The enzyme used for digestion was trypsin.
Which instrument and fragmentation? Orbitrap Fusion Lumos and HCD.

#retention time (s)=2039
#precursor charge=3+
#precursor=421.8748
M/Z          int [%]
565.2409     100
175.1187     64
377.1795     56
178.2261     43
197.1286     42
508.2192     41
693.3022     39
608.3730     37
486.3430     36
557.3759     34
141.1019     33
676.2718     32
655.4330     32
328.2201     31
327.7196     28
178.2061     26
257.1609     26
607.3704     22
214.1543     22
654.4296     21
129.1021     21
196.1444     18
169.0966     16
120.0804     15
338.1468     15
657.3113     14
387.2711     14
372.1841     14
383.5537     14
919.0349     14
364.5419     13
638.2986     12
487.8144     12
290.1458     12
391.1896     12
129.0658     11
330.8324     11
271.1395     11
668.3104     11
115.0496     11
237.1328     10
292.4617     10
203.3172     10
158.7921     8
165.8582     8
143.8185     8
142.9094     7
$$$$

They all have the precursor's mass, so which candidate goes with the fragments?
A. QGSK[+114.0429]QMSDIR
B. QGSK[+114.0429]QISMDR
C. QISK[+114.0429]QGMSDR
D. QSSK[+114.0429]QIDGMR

QISK[+114.0429]QGMSDR, choice C.

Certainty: 99%
Interpreted peaks:
  565.2409 y5
  175.1187 y1
  377.1795 y3
  508.2192 y4
  693.3022 y6
  676.2718 y6-NH3
  214.1543 a2
  338.1468 y6-H2O²⁺
  290.1458 y2